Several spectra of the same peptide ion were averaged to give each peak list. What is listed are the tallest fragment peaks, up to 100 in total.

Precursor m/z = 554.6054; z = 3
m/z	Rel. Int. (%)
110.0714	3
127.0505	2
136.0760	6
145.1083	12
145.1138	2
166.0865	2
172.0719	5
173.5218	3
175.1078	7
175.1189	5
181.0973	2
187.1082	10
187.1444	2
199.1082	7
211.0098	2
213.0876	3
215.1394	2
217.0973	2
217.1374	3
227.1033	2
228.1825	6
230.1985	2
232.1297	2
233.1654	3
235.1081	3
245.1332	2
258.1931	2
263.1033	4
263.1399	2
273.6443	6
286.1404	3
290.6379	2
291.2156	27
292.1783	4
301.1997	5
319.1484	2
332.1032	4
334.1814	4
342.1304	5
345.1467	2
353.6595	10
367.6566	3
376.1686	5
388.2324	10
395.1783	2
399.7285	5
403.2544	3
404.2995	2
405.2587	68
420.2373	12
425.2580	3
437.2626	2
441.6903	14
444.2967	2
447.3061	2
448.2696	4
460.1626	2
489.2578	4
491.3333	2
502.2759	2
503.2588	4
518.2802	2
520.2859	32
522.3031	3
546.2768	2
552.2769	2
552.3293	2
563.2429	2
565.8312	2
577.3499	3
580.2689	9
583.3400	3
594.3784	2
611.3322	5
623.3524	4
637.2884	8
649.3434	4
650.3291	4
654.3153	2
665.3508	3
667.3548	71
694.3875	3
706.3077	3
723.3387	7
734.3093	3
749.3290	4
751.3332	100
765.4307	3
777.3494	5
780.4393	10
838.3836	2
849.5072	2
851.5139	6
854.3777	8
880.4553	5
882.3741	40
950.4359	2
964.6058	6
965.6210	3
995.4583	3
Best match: [iTRAQ4plex]-FQC[Carbamidomethyl]GNMIFDNK[iTRAQ4plex] (confident, 99%)
PTMs: an iTRAQ 4-plex tag on the N-terminus, carbamidomethylation on C3 and an iTRAQ 4-plex tag on K11
Chemical formula: C67[13C]6H112N18[15N]2O20S2
Monoisotopic mass: 1660.7945 Da
Stretches of unproven order: none
Explained peaks: whole tag 145.1083 | internal-GN 172.0719 | internal-MI-28 217.1374 | internal-FD-28 235.1081 | internal-MI 245.1332 | internal-FD 263.1033 | y1 291.2156 | b1 292.1783 | internal-C[Carbamidomethyl]GN 332.1032 | y4^2+ 334.1814 | y2-17 388.2324 | y2 405.2587 | b2 420.2373 | internal-QC[Carbamidomethyl]GN 460.1626 | y3-18 502.2759 | y3-17 503.2588 | y3 520.2859 | a3 552.2769 | b3-17 563.2429 | b3 580.2689 | b4 637.2884 | y4-18 649.3434 | y4-17 650.3291 | y4 667.3548 | a5 723.3387 | b5-17 734.3093 | b5 751.3332 | y5 780.4393 | a6 854.3777 | b6 882.3741 | b7 995.4583

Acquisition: Taxonomy: Plasmodium falciparum. Peptides were fragmented with HCD.